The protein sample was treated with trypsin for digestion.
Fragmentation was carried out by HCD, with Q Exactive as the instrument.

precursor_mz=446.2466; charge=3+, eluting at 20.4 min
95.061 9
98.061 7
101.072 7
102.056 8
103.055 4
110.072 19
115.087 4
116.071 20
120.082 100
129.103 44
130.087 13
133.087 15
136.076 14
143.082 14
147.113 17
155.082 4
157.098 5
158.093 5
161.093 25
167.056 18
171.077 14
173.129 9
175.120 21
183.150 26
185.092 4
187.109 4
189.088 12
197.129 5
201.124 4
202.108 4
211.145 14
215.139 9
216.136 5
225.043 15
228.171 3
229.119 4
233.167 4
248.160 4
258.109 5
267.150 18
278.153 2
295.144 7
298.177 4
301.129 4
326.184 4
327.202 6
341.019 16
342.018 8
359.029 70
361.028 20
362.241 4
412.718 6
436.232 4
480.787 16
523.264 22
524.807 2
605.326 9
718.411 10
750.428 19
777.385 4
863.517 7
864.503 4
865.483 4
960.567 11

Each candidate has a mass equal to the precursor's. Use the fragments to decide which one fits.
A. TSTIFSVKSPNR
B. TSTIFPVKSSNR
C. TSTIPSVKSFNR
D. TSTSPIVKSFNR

The peptide is TSTSPIVKSFNR (D). Totals of matched b and y ions: 2 for A, 2 for B, 6 for C and 9 for D.

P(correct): 99%
Explained peaks: Imm-F 120.08, y1-NH3+ 158.09, a2+ 161.09, b2-H2O+ 171.08, y1+ 175.12, b2+ 189.09, SPI internal 298.18, y5++ 326.18, y3+ 436.23, y8++ 480.79, y4+ 523.26, y6+ 750.43, y7+ 863.52, y8+ 960.57